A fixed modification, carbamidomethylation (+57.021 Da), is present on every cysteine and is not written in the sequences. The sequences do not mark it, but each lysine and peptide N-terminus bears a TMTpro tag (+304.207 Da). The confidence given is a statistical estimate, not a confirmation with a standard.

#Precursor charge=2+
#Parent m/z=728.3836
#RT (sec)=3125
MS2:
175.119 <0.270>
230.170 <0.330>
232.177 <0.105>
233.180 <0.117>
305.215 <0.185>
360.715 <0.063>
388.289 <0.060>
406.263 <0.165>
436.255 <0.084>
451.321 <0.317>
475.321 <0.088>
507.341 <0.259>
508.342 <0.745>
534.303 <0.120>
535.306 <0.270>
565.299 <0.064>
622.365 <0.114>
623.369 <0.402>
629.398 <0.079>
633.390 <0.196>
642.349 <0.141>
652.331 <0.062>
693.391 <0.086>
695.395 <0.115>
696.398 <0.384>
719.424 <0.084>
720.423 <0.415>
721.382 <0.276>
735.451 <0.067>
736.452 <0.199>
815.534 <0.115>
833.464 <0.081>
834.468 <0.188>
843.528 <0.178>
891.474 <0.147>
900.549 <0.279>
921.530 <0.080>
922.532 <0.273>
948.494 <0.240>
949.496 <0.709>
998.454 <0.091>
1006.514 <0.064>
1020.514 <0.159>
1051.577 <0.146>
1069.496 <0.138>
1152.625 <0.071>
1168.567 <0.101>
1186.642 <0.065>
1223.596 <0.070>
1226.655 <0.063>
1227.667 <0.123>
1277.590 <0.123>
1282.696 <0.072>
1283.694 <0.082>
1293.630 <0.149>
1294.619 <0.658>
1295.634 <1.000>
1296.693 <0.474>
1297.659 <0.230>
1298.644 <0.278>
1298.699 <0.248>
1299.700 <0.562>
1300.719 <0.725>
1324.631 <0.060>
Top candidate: MESMTNAVLR
Probability correct: 90%
Molecular formula: C54[13C]7H107N15[15N]2O19S2 | Calculated monoisotopic mass: 1454.7546 Da | Share of listed intensity explained: 9% | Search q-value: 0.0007 | Source protein: Alpha-ketoglutarate-dependent dioxygenase FTO (Fto, Q8BGW1) | Position in protein: 407-416 | Species: Mus musculus | Observed mass: 1454.753 Da | Order not shown by the fragments: M4-N6
Peak assignments: 175.119 [y1] | 305.215 [cleaved tag] | 1020.514 [y9] | 891.474 [y8] | 1069.496 [b7] | 1168.567 [b8] | 998.454 [b6] | 436.255 [b1] | 565.299 [b2] | 652.331 [b3]
Probably mixed in: TEWLDGK/2 at m/z 728.92, with 451.321 [y1] | 508.342 [y2] | 535.306 [b2] | 623.369 [y3] | 721.382 [b3] | 736.452 [y4] | 834.468 [b4] | 922.532 [y5] | 949.496 [b5] | 1006.514 [b6] | 1051.577 [y6]

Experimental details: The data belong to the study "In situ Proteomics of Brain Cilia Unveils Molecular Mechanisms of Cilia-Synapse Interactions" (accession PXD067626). Taxon: Mus musculus. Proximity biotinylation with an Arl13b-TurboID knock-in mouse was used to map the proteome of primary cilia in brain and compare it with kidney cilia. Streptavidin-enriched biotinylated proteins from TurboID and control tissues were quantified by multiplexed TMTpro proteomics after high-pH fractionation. Recorded for this sample: extract: streptavidin-enriched biotinylated proteins; fraction: fraction 7. The proteins underwent trypsin digestion. Spectra were acquired by HCD fragmentation.